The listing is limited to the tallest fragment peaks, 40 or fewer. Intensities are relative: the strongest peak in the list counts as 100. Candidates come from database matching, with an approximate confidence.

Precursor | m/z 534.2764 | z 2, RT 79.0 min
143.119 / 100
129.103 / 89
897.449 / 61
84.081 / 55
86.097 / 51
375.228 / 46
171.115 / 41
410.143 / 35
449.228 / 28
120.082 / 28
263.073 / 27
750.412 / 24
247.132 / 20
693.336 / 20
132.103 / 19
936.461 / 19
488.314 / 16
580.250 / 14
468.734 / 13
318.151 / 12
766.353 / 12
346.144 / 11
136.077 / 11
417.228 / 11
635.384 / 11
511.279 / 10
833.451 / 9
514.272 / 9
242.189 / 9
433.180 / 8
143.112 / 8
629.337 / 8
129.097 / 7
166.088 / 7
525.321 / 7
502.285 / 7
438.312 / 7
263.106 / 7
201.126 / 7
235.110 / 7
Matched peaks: 132.10 y1 +L | 247.13 y2 +D | 375.23 y3 +K | 488.31 y4 +I | 635.38 y5 +F | 750.41 y6 +D | 897.45 y7 +M[Oxidation] | 449.23 y7++ | 171.12 b2 +AV | 318.15 b3 +M[Oxidation] | 433.18 b4 +D | 580.25 b5 +F | 693.34 b6 +I | 936.46 b8 +KD | 468.73 b8++ | 833.45 y7-CH4SO | 417.23 y7-CH4SO++ | 629.34 b6-CH4SO | 143.12 a2 | 502.29 parent-CH4SO++ | 235.11 DF-CO internal | 242.19 IK internal | 263.07 M[Oxidation]D internal | 263.11 DF internal | 410.14 M[Oxidation]DF internal | 84.08 imm(K-NH3) | 86.10 imm(L/I) | 120.08 imm(F)
Rank 1: AVM[Oxidation]DFIKDL (confident, 99%)
Mods: oxidation on M3; Molecular formula: C48H78N10O15S; Matched intensity: 79%; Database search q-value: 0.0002; Source protein: DNA polymerase kappa (POLK, Q9UBT6); Protein positions: 341-349; Protein's organism: Homo sapiens; Order not fixed by the main ion series: A1-V2

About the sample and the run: Sample: Homo sapiens. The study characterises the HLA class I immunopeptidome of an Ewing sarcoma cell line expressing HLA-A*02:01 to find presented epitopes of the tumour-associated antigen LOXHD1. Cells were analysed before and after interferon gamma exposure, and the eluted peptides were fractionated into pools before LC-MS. Conditions of this sample: run type: fraction series; strain: SK-N-MC expressing HLA-A*02:01; material: cells; health: Ewing sarcoma; treatment: interferon gamma; dose: 100 IU/mL; time: 24 h; extract: HLA class I peptides (bb7.2 immunoprecipitation); fraction: 6. The peptides under study were measured in the absence of a protease digestion step. Acquired on Orbitrap Fusion with HCD.